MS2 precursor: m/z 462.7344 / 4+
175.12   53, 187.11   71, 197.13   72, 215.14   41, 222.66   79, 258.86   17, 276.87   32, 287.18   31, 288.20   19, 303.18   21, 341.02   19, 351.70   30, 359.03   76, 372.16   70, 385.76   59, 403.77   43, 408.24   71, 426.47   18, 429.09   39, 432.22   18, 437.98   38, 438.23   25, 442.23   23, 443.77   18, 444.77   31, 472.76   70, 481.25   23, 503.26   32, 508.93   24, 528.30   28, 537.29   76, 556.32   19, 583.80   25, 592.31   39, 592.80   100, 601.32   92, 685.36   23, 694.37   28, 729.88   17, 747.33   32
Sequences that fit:
  ELM[+15.9949]AK[+58.0055]QEELEEIRR (medium, 75%)
Measured neutral mass: 1846.908 Da
Interpreted peaks: y1 at 175.12, a2 at 215.14, y3²⁺ at 222.66, y4²⁺ at 287.18, y5²⁺ at 351.70, b3-H2O at 372.16, y6²⁺ at 408.24, y7²⁺ at 472.76, y8²⁺ at 537.29, y4-NH3 at 556.32, y9-H2O²⁺ at 592.31, y9-NH3²⁺ at 592.80, y9²⁺ at 601.32, y5-NH3 at 685.36, y10²⁺ at 694.37, y11²⁺ at 729.88

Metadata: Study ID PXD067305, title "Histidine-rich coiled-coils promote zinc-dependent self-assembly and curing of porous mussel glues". Organism: Mytilus edulis. Enzyme: trypsin. Data acquired on Orbitrap Fusion.